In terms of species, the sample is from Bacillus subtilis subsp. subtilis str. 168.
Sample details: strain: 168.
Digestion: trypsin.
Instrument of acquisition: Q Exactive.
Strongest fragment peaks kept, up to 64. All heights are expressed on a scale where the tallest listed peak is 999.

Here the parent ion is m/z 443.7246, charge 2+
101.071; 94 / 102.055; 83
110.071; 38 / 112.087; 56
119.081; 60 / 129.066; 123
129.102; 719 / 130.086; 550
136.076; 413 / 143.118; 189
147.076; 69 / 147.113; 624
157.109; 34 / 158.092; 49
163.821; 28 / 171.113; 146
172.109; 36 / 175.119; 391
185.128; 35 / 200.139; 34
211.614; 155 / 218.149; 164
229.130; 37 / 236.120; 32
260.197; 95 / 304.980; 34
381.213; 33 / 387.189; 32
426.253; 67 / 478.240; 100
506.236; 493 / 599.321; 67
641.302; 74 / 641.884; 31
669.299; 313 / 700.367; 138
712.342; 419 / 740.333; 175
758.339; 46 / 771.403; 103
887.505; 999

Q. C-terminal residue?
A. It is lysine (K).

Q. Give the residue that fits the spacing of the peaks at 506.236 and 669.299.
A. Difference 163.063, in line with tyrosine (Y) (residue mass 163.063).

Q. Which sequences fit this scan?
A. RGYEYAK
Match confidence: 0.85
Also possible: none of these (0.15)

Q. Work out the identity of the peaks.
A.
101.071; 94 ? / 102.055; 83 immonium E
110.071; 38 ? / 112.087; 56 immonium R-NH3
119.081; 60 ? / 129.066; 123 ?
129.102; 719 y1-H2O / 130.086; 550 y1-NH3
136.076; 413 immonium Y / 143.118; 189 ?
147.076; 69 ? / 147.113; 624 y1
157.109; 34 ? / 158.092; 49 ?
163.821; 28 ? / 171.113; 146 ?
172.109; 36 ? / 175.119; 391 ?
185.128; 35 ? / 200.139; 34 y2-H2O
211.614; 155 ? / 218.149; 164 y2
229.130; 37 ? / 236.120; 32 ?
260.197; 95 ? / 304.980; 34 ?
381.213; 33 y3 / 387.189; 32 ?
426.253; 67 ? / 478.240; 100 a4
506.236; 493 b4 / 599.321; 67 ?
641.302; 74 a5 / 641.884; 31 ?
669.299; 313 b5 / 700.367; 138 ?
712.342; 419 a6 / 740.333; 175 b6
758.339; 46 ? / 771.403; 103 ?
887.505; 999 ?

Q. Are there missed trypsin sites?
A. After R1; 1 in total.

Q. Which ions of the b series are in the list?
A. b4, b5 and b6.

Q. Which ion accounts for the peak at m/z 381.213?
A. m/z: 381.213 | Ion: y3 | Description: the last 3 residues (YAK), charge 1+

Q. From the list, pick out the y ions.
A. y1, y2 and y3.